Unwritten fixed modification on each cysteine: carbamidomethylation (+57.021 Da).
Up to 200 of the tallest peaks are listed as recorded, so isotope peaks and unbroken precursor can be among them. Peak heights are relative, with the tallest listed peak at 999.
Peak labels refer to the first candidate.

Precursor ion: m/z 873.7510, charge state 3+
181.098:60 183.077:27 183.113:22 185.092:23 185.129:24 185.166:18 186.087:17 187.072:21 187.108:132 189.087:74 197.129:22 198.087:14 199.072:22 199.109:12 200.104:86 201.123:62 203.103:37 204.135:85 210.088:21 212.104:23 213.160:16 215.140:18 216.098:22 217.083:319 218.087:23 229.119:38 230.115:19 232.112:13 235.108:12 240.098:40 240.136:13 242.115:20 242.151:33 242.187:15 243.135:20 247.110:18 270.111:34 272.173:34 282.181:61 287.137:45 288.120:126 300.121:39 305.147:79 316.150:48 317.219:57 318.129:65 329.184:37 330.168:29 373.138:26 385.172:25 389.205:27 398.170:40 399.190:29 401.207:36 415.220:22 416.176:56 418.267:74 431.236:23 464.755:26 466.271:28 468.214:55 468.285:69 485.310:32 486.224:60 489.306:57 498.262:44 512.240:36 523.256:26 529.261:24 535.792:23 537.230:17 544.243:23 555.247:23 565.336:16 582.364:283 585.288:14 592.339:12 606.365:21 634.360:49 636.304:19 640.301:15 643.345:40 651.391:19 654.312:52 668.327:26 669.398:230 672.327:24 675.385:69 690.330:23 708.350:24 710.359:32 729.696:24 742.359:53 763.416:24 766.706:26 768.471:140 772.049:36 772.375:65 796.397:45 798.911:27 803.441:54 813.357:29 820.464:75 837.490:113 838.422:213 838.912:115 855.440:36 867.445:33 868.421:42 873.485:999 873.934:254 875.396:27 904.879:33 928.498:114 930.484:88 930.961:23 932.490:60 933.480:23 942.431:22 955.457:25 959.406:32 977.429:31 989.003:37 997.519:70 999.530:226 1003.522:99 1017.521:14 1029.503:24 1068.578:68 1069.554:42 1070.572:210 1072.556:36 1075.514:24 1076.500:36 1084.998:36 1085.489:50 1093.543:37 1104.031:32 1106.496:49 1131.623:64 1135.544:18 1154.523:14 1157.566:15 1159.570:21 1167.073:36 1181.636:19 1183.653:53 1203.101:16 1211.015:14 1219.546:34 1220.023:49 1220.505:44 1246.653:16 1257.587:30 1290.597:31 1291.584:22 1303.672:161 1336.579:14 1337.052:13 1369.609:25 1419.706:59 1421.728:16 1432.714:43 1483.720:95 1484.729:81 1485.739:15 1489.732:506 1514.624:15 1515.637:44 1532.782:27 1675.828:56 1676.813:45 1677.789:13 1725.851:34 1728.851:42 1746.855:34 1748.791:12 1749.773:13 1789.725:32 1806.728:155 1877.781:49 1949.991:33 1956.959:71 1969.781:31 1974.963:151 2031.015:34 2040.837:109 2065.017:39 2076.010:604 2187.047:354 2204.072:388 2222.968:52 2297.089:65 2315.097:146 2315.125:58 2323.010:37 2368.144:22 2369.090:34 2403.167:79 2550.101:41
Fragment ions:
317.219	y3
418.267	y4
489.306	y5
675.385	y6
803.441	y7
932.490	y8
1003.522	y9
1131.623	y10
1246.653	y11
1303.672	y12
1432.714	y13
1489.732	y14
1675.828	y15
1746.855	y16
1974.963	y18
2076.010	y19
2204.072	y20
2403.167	y22
217.083	b2
288.120	b3
416.176	b4
544.243	b5
242.187	y2-H2O
201.123	y4-NH3^2
708.350	y13-NH3^2
1728.851	y16-H2O
1956.959	y18-H2O
1029.503	y19-H2O^2
2187.047	y20-NH3
1093.543	y20-H2O^2
2315.097	y21-NH3
1157.566	y21-H2O^2
199.072	b2-H2O
270.111	b3-H2O
398.170	b4-H2O
189.087	a2
185.129	int(LA)
187.072	int(DA)
200.104	int(AQ)
212.104	int(QT-H2O)
229.119	int(S[Formyl]L)
230.115	int(QT)
329.184	int(KAE)
330.168	int(TS[Formyl]L)
401.207	int(TS[Formyl]LA)
218.087	b2 M+1
ID: TDAQQTS[Formyl]LAWGEGDKAEQWATGLK [0.75]; alternatively TDAQQT[Formyl]SLAWGEGDKAEQWATGLK [0.10]; alternatively none of these [0.15]
Protein: Porin OmpF (ompF, A0A7H8UKZ6); Species: Enterobacter cloacae; Precursor neutral mass: 2618.231 Da

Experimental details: Taxon: Enterobacter cloacae. Experimental condition: strain: ATCC 23355; material: cell lysate; extract: streptavidin enrichment of click-labelled proteins. The proteins had been digested by trypsin. Instrument for these spectra: Q Exactive Plus. Where isotope peaks gave a fragment's charge, it was converted to its singly charged m/z.